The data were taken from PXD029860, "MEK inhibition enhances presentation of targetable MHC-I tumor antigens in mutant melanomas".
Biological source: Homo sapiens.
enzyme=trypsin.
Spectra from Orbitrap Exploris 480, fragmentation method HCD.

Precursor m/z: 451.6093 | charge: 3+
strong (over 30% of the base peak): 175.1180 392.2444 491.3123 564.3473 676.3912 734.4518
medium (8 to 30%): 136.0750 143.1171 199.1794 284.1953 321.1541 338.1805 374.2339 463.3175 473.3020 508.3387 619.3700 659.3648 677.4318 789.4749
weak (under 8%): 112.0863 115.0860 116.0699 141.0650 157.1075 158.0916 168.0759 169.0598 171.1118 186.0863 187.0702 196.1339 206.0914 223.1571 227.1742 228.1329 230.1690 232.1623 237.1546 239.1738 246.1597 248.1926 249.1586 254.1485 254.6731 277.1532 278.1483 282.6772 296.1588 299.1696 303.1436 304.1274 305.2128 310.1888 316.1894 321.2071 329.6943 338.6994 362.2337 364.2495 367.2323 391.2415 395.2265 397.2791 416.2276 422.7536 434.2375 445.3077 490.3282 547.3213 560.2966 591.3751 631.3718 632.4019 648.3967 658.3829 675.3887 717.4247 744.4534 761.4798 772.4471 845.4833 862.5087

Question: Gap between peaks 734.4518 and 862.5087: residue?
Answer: Measured gap 128.0569 versus residue mass 128.0586: a match to glutamine (Q).

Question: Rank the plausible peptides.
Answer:
- [+304.2071]-SVQGIIIYR (0.99)

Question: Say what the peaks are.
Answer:
175.1180: y1+
338.1805: y2+
564.3473: y4+
282.6772: y4++
677.4318: y5+
734.4518: y6+
862.5087: y7+
392.2444: b1+
491.3123: b2+
619.3700: b3+
676.3912: b4+
789.4749: b5+
157.1075: y1-H2O+
158.0916: y1-NH3+
321.1541: y2-NH3+
434.2375: y3-NH3+
547.3213: y4-NH3+
717.4247: y6-NH3+
845.4833: y7-NH3+
473.3020: b2-H2O+
658.3829: b4-H2O+
659.3648: b4-NH3+
772.4471: b5-NH3+
364.2495: a1+
463.3175: a2+
591.3751: a3+
648.3967: a4+
761.4798: a5+
143.1171: GI-CO internal
171.1118: GI internal
186.0863: QG internal
199.1794: II-CO internal
227.1742: II internal
228.1329: VQ internal
249.1586: IY-CO internal
277.1532: IY internal
284.1953: GII internal
299.1696: QGI internal
397.2791: GIII internal
112.0863: Imm-R-NH3
136.0750: Imm-Y
305.2128: tag ion

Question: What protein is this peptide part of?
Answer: ADP/ATP translocase 1 (SLC25A4, P12235), residues 180 to 188; number of other genes with the same peptide: 2.